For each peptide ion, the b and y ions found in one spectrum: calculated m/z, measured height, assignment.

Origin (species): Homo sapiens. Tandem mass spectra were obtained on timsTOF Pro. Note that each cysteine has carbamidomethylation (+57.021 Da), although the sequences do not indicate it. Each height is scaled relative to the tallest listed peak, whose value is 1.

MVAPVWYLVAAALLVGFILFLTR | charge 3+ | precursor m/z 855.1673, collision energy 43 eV
231.116	0.64 [b2]
276.167	0.98 [y2]
302.153	0.70 [b3]
389.251	0.57 [y3]
483.792	0.42 [y8^2+]
498.274	1.00 [b5]
536.319	0.36 [y4]
589.868	0.11 [y10^2+]
649.403	0.61 [y5]
684.354	0.32 [b6]
762.487	0.11 [y6]
847.417	0.29 [b7]
909.556	0.75 [y7]
960.501	0.37 [b8]
966.577	0.69 [y8]
1059.570	0.25 [b9]
1065.646	0.13 [y9]
1130.607	0.10 [b10]
1178.730	0.21 [y10]
1201.644	0.26 [b11]
1272.681	0.11 [b12]

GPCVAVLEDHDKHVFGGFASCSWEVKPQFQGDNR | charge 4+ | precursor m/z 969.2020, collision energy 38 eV
289.162	0.35 [y2]
315.112	0.43 [b3]
414.181	0.82 [b4]
461.210	0.45 [y4]
481.228	1.00 [y8^2+]
485.218	0.21 [b5]
545.275	0.91 [y9^2+]
584.286	0.61 [b6]
589.269	0.46 [y5]
594.810	0.31 [y10^2+]
659.331	0.78 [y11^2+]
697.370	0.59 [b7]
729.843	0.41 [b13^2+]
736.337	0.24 [y6]
752.371	0.27 [y12^2+]
779.378	0.58 [b14^2+]
826.413	0.10 [b8]
852.912	0.70 [b15^2+]
881.422	0.70 [b16^2+]
909.933	0.59 [b17^2+]
919.418	0.21 [y15^2+]
961.449	0.20 [y8]
983.467	0.23 [b18^2+]
1078.499	0.34 [b10]
1085.492	0.12 [y19^2+]
1089.544	0.35 [y9]
1142.517	0.11 [b21^2+]
1159.026	0.36 [y20^2+]
1279.073	0.54 [b23^2+]
1321.620	0.23 [b12]
1393.129	0.10 [b25^2+]
1589.215	0.27 [y27^2+]

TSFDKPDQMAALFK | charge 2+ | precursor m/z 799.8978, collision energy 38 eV
294.181	0.75 [y2]
407.265	1.00 [y3]
451.182	0.75 [b4]
478.302	0.34 [y4]
549.340	0.50 [y5]
579.277	0.08 [b5]
676.330	0.40 [b6]
680.380	0.25 [y6]
791.357	0.08 [b7]
808.439	0.38 [y7]
923.466	0.30 [y8]
1020.518	0.56 [y9]
1121.493	0.38 [b10]
1148.613	0.30 [y10]
1192.530	0.09 [b11]
1263.640	0.17 [y11]
1305.614	0.18 [b12]

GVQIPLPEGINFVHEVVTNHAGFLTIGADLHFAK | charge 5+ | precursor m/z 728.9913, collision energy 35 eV
285.156	1.00 [b3]
365.218	0.32 [y3]
365.698	0.39 [y6^2+]
398.240	0.35 [b4]
401.216	0.35 [y7^2+]
486.269	0.18 [y9^2+]
502.277	0.25 [y4]
536.793	0.37 [y10^2+]
593.335	0.35 [y11^2+]
615.361	0.22 [y5]
730.388	0.54 [y6]
730.898	0.52 [y14^2+]
801.425	0.24 [y7]
858.447	0.95 [y8]
906.973	0.39 [y17^2+]
971.531	0.20 [y9]
1070.563	0.21 [y20^2+]
1072.579	0.37 [y10]
1139.092	0.33 [y21^2+]
1185.663	0.20 [y11]
1319.182	0.76 [y24^2+]
1389.753	0.18 [y13]

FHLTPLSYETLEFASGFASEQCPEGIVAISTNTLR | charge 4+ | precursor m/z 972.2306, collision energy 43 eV
285.135	0.25 [b2]
288.203	0.28 [y2]
355.205	0.15 [b6^2+]
398.219	0.19 [b3]
402.732	0.36 [y7^2+]
480.253	0.31 [b8^2+]
487.785	0.33 [y9^2+]
499.266	0.22 [b4]
503.294	0.30 [y4]
544.327	0.06 [y10^2+]
544.774	0.69 [b9^2+]
595.298	0.62 [b10^2+]
596.319	0.16 [b5]
604.341	0.11 [y5]
651.840	0.30 [b11^2+]
685.886	0.06 [y13^2+]
691.373	1.00 [y6]
709.403	0.14 [b6]
716.361	0.49 [b12^2+]
765.901	0.06 [y14^2+]
789.896	0.38 [b13^2+]
796.435	0.15 [b7]
804.457	0.36 [y7]
825.414	0.30 [b14^2+]
868.930	0.25 [b15^2+]
875.495	0.60 [y8]
894.451	0.21 [y16^2+]
959.499	0.13 [b8]
970.975	0.14 [b17^2+]
973.486	0.25 [y18^2+]
974.563	0.47 [y9]
1006.494	0.23 [b18^2+]
1047.020	0.26 [y19^2+]
1050.010	0.06 [b19^2+]
1075.531	0.31 [y20^2+]
1087.647	0.08 [y10]
1088.541	0.14 [b9]
1144.668	0.38 [y11]
1189.589	0.19 [b10]
1228.100	0.14 [y23^2+]
1258.576	0.06 [b22^2+]
1292.621	0.12 [y24^2+]
1370.764	0.12 [y13]
1371.623	0.07 [b24^2+]
1431.715	0.27 [b12]
1578.784	0.09 [b13]

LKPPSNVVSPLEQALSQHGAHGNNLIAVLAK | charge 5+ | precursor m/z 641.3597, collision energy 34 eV
331.234	0.12 [y3]
339.239	0.29 [b3]
430.302	0.60 [y4]
461.771	0.51 [b9^2+]
501.340	0.61 [y5]
510.298	0.12 [b10^2+]
575.341	1.00 [y11^2+]
614.424	0.23 [y6]
637.367	0.65 [b6]
707.899	0.76 [y14^2+]
727.508	0.11 [y7]
736.435	0.44 [b7]
835.504	0.12 [b8]
841.551	0.12 [y8]
871.987	0.45 [y17^2+]
907.505	0.26 [y18^2+]
922.536	0.53 [b9]
963.526	0.82 [b18^2+]
971.534	0.13 [y19^2+]
1027.555	0.46 [b20^2+]
1036.056	0.55 [y20^2+]
1132.672	0.58 [b11]
1220.711	0.31 [y12]

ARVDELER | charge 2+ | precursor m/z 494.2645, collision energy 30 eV
228.146	0.34 [b2]
304.162	0.14 [y2]
327.214	0.20 [b3]
417.246	0.23 [y3]
442.241	0.24 [b4]
546.288	0.42 [y4]
571.283	0.29 [b5]
661.315	1.00 [y5]
684.367	0.45 [b6]
760.384	0.23 [y6]
813.410	0.06 [b7]

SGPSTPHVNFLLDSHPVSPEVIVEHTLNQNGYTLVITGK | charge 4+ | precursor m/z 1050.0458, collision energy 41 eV
305.182	0.22 [y3]
418.266	0.36 [y4]
430.193	0.14 [b5]
517.334	0.41 [y5]
761.417	0.62 [y14^2+]
763.373	0.20 [b8]
795.389	0.49 [b15^2+]
829.947	0.11 [y15^2+]
894.468	0.39 [y16^2+]
944.002	0.50 [y17^2+]
1050.013	0.57 [b20^2+]
1050.078	0.10 [y19^2+]
1163.126	0.26 [y21^2+]
1250.653	1.00 [b12]
1304.703	0.47 [y24^2+]
1521.827	0.12 [y14]

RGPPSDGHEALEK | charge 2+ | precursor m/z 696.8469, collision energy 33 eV
460.277	0.54 [y4]
610.294	1.00 [b6]
667.316	0.96 [b7]
783.400	0.22 [y7]
933.417	0.43 [b9]
1117.538	0.20 [b11]

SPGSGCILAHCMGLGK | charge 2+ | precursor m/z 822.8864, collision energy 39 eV
317.218	1.00 [y3]
374.240	0.96 [y4]
386.167	0.45 [b5]
505.280	0.48 [y5]
546.198	0.82 [b6]
659.282	0.41 [b7]
665.311	0.59 [y6]
772.366	0.20 [b8]
802.370	0.91 [y7]
843.403	0.64 [b9]
986.491	0.88 [y9]
1099.575	0.41 [y10]